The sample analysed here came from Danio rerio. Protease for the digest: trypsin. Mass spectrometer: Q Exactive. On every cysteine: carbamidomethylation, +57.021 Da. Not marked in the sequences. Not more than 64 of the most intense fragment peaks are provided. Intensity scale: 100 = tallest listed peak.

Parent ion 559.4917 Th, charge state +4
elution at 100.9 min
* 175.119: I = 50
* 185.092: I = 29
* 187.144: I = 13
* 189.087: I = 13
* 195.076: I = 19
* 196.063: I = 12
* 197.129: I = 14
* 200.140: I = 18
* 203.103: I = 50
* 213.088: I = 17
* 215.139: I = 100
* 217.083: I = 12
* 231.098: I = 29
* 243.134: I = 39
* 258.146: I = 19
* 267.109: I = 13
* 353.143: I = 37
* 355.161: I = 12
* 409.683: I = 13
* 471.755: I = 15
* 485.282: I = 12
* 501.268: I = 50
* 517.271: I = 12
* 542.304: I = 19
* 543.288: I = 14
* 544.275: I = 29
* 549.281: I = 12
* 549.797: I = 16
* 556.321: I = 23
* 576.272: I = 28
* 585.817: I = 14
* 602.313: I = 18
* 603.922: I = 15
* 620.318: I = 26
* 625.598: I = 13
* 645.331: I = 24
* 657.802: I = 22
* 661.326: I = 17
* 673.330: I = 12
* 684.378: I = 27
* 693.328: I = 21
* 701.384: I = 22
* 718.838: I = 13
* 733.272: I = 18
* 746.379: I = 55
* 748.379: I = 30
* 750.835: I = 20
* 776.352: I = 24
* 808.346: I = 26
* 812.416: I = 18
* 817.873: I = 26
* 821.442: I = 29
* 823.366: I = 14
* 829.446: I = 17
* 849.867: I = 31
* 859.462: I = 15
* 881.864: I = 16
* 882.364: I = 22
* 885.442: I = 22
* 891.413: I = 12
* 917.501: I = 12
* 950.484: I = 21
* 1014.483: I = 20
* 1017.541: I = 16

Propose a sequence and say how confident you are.
LETEM[Oxidation]DDAYHEHQANM[Oxidation]LR (99%)

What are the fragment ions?
y1 175.119; a2 215.139; b2 243.134; y4-CH4SO 485.282; y9-CH4SO++ 544.275; y4 549.281; y5-CH4SO 556.321; y9++ 576.272; y5 620.318; y10++ 657.802; y11-CH4SO++ 661.326; y6-CH4SO 684.378; y11++ 693.328; y12-CH4SO++ 718.838; y6 748.379; y12++ 750.835; y13-CH4SO++ 776.352; y13++ 808.346; y7-CH4SO 821.442; y14-CH4SO++ 849.867; y14++ 881.864; y14++ isotope 882.364; y7 885.442; y8-CH4SO 950.484; y8 1014.483

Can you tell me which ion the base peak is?
m/z 215.139 is assigned as a2, that is, the first 2 residues (LE), charge 1+, minus CO.

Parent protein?
Splicing factor, proline- and glutamine-rich (sfpq, A0A8M1PEX4), residues 461 to 478.

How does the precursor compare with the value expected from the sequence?
Expected m/z 559.4915; deviation +0.4 ppm.